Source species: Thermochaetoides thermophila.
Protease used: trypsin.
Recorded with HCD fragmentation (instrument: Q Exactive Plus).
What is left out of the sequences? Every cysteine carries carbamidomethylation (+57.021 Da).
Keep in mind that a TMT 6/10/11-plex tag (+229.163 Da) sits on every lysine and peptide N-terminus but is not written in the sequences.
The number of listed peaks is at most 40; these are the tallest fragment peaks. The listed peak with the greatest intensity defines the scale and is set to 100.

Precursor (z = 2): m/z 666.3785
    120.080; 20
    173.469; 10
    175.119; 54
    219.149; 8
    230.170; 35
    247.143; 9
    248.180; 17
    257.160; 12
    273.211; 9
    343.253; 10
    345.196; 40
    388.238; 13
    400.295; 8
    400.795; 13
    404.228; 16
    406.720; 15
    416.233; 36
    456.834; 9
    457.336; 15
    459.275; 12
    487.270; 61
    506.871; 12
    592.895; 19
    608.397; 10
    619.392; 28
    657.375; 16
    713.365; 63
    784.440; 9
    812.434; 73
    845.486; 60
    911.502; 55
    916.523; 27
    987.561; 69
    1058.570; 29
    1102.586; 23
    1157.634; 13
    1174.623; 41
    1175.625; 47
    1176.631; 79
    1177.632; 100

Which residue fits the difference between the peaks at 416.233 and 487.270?
Gap of 71.037 observed, consistent with residue mass 71.037 for alanine (A).

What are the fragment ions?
[(175.119, "y1"), (619.392, "y5"), (845.486, "y7"), (916.523, "y8"), (987.561, "y9"), (345.196, "b1"), (416.233, "b2"), (487.270, "b3"), (713.365, "b5"), (812.434, "b6"), (911.502, "b7"), (1058.570, "b8"), (1157.634, "b9"), (257.160, "y2-NH3"), (404.228, "y3-NH3"), (388.238, "a2"), (459.275, "a3"), (784.440, "a6"), (657.375, "precursor-H2O^2+"), (219.149, "int(VF-CO)"), (247.143, "int(VF)"), (120.080, "imm F"), (230.170, "tag ion")]

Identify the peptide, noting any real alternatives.
DAAPEVVFVR (secure)

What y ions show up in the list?
y1, y5, y7, y8 and y9.

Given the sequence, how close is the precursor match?
Theoretical m/z 666.3797; mass error -1.8 ppm.

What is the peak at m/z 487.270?
At m/z 487.270: b3, corresponding to the first 3 residues (DAA), charge 1+.